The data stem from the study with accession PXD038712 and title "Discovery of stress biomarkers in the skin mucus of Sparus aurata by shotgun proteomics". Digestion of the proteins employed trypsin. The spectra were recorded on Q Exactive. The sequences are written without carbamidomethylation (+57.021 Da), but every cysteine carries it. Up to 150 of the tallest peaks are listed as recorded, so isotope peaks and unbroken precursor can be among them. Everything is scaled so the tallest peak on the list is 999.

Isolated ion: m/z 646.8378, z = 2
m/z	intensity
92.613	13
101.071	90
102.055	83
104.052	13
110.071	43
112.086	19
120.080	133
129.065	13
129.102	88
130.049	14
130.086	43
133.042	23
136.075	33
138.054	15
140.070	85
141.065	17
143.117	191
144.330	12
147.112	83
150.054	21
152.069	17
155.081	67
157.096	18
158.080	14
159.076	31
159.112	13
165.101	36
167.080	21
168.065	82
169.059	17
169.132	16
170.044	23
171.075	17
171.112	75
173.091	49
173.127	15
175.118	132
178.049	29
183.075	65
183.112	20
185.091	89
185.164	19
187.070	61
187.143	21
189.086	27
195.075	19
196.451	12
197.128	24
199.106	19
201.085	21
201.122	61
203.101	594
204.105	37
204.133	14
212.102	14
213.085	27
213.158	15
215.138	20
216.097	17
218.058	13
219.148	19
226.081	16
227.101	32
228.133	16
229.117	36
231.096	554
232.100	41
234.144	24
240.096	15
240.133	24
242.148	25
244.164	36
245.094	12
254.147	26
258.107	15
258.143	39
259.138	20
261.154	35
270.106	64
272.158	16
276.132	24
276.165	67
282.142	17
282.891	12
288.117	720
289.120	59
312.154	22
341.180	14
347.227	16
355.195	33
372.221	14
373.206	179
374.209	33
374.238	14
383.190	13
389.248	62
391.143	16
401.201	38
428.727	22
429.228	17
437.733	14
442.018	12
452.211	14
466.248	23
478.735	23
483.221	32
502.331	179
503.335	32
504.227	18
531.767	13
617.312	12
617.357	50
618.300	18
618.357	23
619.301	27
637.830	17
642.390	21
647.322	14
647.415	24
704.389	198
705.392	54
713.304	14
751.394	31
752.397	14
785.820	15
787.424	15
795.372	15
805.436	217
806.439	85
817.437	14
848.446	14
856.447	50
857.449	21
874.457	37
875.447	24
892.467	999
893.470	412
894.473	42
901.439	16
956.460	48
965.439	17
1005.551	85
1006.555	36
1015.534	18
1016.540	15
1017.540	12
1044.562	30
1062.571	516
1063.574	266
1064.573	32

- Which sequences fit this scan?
  TEGISTSDIITR
Confidence: high, 95%
Could also be: n/a

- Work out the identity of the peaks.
  102.055: imm. E
112.086: imm. R-NH3
143.117: int(GI-CO)
159.076: int(EG-CO)
169.059: int(EG-H2O)
171.075: int(ST-H2O)
171.112: int(GI)
173.127: int(IS-CO)
175.118: y1
183.112: int(IS-H2O)
187.070: int(EG)
187.143: int(IT-CO)
189.086: int(ST)
197.128: int(IT-H2O)
201.122: int(IS)
203.101: a2
204.105: a2 isotope
213.085: b2-H2O
215.138: int(IT)
229.117: int(DI)
231.096: b2
232.100: b2 isotope
240.133: int(GIS-H2O)
258.143: int(GIS)
259.138: y2-NH3
270.106: b3-H2O
276.165: y2
288.117: b3
289.120: b3 isotope
372.221: y3-NH3
373.206: a4
374.209: a4 isotope
383.190: b4-H2O
389.248: y3
391.143: int(STSD)
401.201: b4
429.228: int(SDII)
437.733: y8-H2O++
502.331: y4
503.335: y4 isotope
617.357: y5
618.357: y5 isotope
637.830: precursor-H2O++
704.389: y6
705.392: y6 isotope
787.424: y7-H2O
805.436: y7
806.439: y7 isotope
874.457: y8-H2O
875.447: y8-NH3
892.467: y8
893.470: y8 isotope
894.473: y8 2nd isotope
1005.551: y9
1006.555: y9 isotope
1044.562: y10-H2O
1062.571: y10
1063.574: y10 isotope
1064.573: y10 2nd isotope